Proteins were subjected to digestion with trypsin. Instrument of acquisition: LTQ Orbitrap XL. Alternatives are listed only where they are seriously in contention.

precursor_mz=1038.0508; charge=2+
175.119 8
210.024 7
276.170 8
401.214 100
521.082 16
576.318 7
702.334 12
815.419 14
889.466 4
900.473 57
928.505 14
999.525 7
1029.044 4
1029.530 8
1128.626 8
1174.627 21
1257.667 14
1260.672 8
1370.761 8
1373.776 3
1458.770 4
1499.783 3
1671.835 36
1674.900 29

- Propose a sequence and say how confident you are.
  FKKGDELETVILSVDPER
Estimated confidence: very strong

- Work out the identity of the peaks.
  y3	401.214
y16++	900.473
y15	1671.835
b15	1674.900
y7	815.419
y8	928.505
y11	1257.667
y6	702.334
b11	1260.672
y1	175.119
precursor-NH3++	1029.530
y12	1370.761
y10	1128.626
b2	276.170
b5	576.318
precursor-H2O++	1029.044
b12	1373.776
y13	1499.783

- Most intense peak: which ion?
  The ion at m/z 401.214 is y3, corresponding to the last 3 residues (PER), charge 1+.

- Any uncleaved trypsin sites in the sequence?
  Missed cleavages: 2; C-terminal to K2 and K3.

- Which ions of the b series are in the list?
  b2, b5, b11, b12 and b15.